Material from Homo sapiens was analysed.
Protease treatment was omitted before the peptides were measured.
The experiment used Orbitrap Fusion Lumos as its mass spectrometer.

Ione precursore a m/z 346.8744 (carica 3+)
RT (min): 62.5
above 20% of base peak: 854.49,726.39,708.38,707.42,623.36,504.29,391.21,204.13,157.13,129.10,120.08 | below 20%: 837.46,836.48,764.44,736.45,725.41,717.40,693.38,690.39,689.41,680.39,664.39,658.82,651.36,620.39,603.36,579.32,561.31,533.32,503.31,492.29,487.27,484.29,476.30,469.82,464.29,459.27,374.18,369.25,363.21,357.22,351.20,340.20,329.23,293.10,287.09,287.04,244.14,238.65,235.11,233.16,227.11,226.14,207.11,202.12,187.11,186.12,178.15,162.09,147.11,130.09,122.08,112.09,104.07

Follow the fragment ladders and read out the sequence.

Given a precursor m/z of 346.8744 and a charge of 3+, the neutral mass equals 1037.601 Da.

y series, read from the C-terminus, starting from water plus a proton (19.018):
y1 147.11: +128.09 = K
y2 204.13: +57.02 = G
y3 351.20: +147.07 = F
y4 464.29: +113.09 = L/I
y5 620.39: +156.10 = R
y6 707.42: +87.03 = S
y7 854.49: +147.07 = F
Last y ion to whole peptide (MH+): 184.12 = possibly A + L/I (order not shown)

So far the sequence reads <184.12>FSRLFGK, with masses in place of the unread parts. Leu and Ile weigh the same, so both are written L.

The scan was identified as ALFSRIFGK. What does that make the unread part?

The gap of 184.12 is AL, calculated 184.121.
Whole peptide: calculated 1037.602 Da, measured 1037.601.

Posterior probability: 99%
Peak annotations: 854.49: y7; 707.42: y6; 120.08: imm F; 157.13: a2; 391.21: internal FSR; 129.10: y1-H2O; 504.29: internal LFSR; 204.13: y2; 130.09: y1-NH3; 690.39: y6-NH3; 147.11: y1; 351.20: y3; 689.41: y6-H2O; 836.48: y7-H2O; 620.39: y5; 186.12: y2-H2O; 207.11: internal FS-CO; 187.11: y2-NH3; 837.46: y7-NH3; 244.14: internal SR; 484.29: y8^2; 464.29: y4; 603.36: y5-NH3; 112.09: imm R-NH3; 357.22: internal SRI; 235.11: internal FS